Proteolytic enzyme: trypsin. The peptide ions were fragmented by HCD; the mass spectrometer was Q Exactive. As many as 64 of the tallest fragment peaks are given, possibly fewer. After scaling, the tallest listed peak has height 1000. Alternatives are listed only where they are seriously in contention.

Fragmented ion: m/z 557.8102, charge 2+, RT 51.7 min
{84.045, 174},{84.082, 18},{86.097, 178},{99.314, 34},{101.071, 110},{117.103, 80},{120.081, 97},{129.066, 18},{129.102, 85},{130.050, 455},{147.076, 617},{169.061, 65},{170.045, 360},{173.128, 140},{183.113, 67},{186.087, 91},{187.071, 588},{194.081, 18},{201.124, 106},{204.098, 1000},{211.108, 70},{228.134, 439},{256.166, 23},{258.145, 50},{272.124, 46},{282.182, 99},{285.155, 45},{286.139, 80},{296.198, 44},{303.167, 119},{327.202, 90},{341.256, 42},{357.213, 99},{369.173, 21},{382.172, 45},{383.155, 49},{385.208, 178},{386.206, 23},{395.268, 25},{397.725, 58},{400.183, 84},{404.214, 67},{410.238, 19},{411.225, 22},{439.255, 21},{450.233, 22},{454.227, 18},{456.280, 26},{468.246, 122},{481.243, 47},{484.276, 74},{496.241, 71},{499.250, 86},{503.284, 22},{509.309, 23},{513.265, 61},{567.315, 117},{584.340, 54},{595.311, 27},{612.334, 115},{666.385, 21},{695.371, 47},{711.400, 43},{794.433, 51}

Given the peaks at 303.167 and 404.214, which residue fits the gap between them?
A difference of 101.047 is observed; it matches threonine (T), residue mass 101.048.

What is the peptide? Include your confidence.
1. VQVGDIVTVGQ (firm)

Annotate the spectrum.
- 84.045: immonium Q-NH3
- 86.097: immonium L/I
- 101.071: immonium Q
- 129.066: y(1)-H2O
- 130.050: y(1)-NH3
- 147.076: y(1)
- 173.128: internal-VT-CO
- 183.113: internal-VT-H2O
- 186.087: y(2)-H2O
- 187.071: y(2)-NH3
- 201.124: internal-VT
- 204.098: y(2)
- 211.108: b(2)-NH3
- 228.134: b(2)
- 258.145: internal-TVG
- 272.124: internal-VGD
- 285.155: y(3)-H2O
- 286.139: y(3)-NH3
- 303.167: y(3)
- 327.202: b(3)
- 357.213: internal-VTVG
- 385.208: internal-VGDI
- 386.206: y(4)-H2O
- 400.183: internal-QVGD
- 404.214: y(4)
- 481.243: b(5)-H2O
- 499.250: b(5)
- 503.284: y(5)
- 584.340: a(6)
- 595.311: b(6)-NH3
- 612.334: b(6)
- 711.400: b(7)
- 794.433: b(8)-H2O

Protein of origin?
Small ribosomal subunit protein uS17A (RPS11A, P0CX47), residues 117 to 127.

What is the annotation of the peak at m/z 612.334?
m/z 612.334 is assigned as b(6), that is, the first 6 residues (VQVGDI), charge 1+.

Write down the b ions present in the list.
b2, b3, b5, b6 and b7.